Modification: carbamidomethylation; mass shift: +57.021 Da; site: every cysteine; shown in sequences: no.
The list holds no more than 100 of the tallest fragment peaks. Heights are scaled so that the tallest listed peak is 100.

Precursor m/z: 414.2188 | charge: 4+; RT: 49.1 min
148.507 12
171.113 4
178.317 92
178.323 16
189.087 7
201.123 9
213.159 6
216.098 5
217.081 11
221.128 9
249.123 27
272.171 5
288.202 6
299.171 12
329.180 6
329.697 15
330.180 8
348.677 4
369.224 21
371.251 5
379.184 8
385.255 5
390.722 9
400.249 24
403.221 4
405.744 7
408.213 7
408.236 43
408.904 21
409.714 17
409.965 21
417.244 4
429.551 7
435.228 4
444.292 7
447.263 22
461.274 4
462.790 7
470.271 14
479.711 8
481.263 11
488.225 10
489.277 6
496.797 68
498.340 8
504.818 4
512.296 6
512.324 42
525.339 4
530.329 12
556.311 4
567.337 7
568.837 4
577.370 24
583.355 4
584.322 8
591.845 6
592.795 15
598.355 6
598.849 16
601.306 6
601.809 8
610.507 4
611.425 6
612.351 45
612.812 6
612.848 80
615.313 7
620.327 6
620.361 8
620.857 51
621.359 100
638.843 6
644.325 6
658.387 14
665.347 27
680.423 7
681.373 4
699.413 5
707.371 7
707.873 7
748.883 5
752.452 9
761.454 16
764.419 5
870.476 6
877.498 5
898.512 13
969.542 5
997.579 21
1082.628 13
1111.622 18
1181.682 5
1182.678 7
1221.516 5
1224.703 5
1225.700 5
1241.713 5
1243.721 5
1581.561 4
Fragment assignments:
y2: 272.17
y3: 369.22
c3: 379.18
p-H2O⁴⁺: 409.71
p-H2O⁴⁺ M+1: 409.97
y4: 470.27
b8²⁺: 479.71
c8²⁺: 488.23
z5: 567.34
y5: 583.36
b10²⁺: 592.80
c10²⁺: 601.31
c10²⁺ M+1: 601.81
z11²⁺: 638.84
z6: 680.42
z12²⁺: 707.37
z12²⁺ M+1: 707.87
c13²⁺: 748.88
Candidate sequences: {"SHHQAYAYLLTPPR": "highly likely, 90%"}
PTMs: none; Chemical formula: C76H112N22O20; Theoretical neutral mass: 1652.8423 Da; Error: +2.3 ppm; Intensity explained: 13%; Backbone bonds with an ion: 8 of 13; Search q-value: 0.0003; Measured neutral mass: 1652.846 Da; Residues the ladder does not order: S1-H2, Q4-Y8

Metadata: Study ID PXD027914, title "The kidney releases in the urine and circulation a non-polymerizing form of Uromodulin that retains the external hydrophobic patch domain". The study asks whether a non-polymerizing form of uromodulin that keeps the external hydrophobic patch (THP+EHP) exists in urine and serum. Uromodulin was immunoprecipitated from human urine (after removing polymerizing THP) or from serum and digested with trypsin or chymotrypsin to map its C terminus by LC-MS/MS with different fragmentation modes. Sample details: organism: Homo sapiens; method: Orbitrap Fusion Lumos, trypsin digest, EThcD. The proteins were cleaved with trypsin. Dissociation method: EThcD.